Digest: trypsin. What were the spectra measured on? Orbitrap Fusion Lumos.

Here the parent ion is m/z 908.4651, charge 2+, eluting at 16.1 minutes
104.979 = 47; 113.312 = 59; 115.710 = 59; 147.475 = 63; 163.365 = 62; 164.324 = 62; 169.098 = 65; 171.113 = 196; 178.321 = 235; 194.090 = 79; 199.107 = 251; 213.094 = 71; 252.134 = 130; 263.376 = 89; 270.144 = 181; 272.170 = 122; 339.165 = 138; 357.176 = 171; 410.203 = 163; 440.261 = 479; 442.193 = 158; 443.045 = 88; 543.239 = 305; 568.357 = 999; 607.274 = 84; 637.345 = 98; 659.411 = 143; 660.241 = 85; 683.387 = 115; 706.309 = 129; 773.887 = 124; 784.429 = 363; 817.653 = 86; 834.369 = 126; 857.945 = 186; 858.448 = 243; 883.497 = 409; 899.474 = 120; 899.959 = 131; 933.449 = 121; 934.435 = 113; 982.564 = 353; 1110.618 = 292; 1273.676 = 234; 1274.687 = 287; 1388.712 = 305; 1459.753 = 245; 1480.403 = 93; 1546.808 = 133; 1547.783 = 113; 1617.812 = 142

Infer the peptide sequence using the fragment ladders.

The precursor appears at m/z 908.4651 with charge 2+; its neutral mass is 1814.916 Da.

Take water plus a proton (19.018) as the start and read the y series from the C-terminus:
y2 272.170: +253.152 = tentatively P + R, order unknown
y4 440.261: +168.091 = tentatively A + P, order unknown
y5 568.357: +128.096 = K
y6 683.387: +115.030 = D
y7 784.429: +101.042 = T
y8 883.497: +99.068 = V
y9 982.564: +99.067 = V
y10 1110.618: +128.054 = Q
y11 1273.676: +163.058 = Y
y12 1388.712: +115.036 = D
y13 1459.753: +71.041 = A
y15 1617.812: +158.059 = tentatively A + S, or G + T, order unknown
Interval from the last y ion to the full peptide (MH+): 198.11 = tentatively P + T, order unknown

Reading the b ions from the N-terminus, with a proton (1.007) as the start:
b2 199.107: +198.100 = tentatively P + T, order unknown
b3 270.144: +71.037 = A
b4 357.176: +87.032 = S
b 543.239: +186.063 = tentatively W, or A + D, or E + G, order unknown
b 706.309: +163.070 = Y
b 834.369: +128.060 = Q

So far the sequence reads {198.100}ASADYQVVTDK{168.091}{253.152}, with masses in place of the unread parts.

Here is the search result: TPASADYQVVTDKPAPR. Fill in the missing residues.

TP weighs 198.100, for the gap of 198.100.
PA weighs 168.090, for the gap of 168.091.
PR weighs 253.154, for the gap of 253.152.
Peptide mass: 1814.916 Da (calculated).

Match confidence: 99%
Fragment matches: 169.098 int PA; 171.113 a2; 199.107 b2; 252.134 b3-H2O; 270.144 b3; 272.170 y2; 339.165 b4-H2O; 357.176 b4; 410.203 b5-H2O; 440.261 y4; 442.193 int PASAD; 543.239 b6; 568.357 y5; 637.345 y11++; 683.387 y6; 706.309 b7; 773.887 y14++; 784.429 y7; 834.369 b8; 857.945 y16++; 858.448 y16++ isotope; 883.497 y8; 899.474 prec-H2O++; 899.959 prec-NH3++; 982.564 y9; 1110.618 y10; 1273.676 y11; 1274.687 y11 isotope; 1388.712 y12; 1459.753 y13; 1546.808 y14; 1617.812 y15